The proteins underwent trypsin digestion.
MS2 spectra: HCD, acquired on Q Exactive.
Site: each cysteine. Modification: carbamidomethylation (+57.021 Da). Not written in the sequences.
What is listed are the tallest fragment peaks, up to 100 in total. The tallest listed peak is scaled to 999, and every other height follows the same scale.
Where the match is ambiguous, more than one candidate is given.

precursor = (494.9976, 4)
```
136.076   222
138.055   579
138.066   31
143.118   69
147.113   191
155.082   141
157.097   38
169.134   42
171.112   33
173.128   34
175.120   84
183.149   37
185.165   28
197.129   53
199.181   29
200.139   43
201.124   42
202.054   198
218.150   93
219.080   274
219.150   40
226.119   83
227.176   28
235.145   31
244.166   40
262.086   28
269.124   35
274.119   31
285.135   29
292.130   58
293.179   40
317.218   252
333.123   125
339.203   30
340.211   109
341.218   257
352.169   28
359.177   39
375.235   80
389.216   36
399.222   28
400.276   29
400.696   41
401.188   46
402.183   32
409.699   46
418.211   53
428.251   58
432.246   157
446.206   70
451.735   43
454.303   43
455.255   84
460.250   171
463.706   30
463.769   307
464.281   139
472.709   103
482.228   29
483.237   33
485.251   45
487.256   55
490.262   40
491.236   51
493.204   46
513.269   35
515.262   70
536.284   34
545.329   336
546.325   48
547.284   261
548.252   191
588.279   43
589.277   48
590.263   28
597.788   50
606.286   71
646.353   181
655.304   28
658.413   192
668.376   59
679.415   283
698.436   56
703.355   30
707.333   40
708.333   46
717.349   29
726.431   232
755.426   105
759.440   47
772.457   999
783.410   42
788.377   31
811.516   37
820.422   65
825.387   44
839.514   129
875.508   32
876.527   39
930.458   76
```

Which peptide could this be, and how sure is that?
RYYPHTYNVDGFFVAK, confident

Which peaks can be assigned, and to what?
317.218: y3; 136.076: Imm-Y; 548.252: b8^2+; 147.113: y1; 464.281: y4; 218.150: y2; 668.376: y6; 491.236: b7^2+; 597.788: b9^2+; 589.277: b9-NH3^2+; 401.188: b6-NH3^2+; 409.699: b6^2+; 200.139: y2-H2O; 783.410: y7; 201.124: y2-NH3; 400.696: b6-H2O^2+; 359.177: b5^2+; 483.237: b3; 717.349: b5; 482.228: b7-H2O^2+; 655.304: b10^2+
Probably co-isolated: YQNSLPVPQLPPK [z=3] - 244.166: y2; 292.130: b2; 341.218: y3; 454.303: y4; 493.204: b4; 606.286: b5; 679.415: y6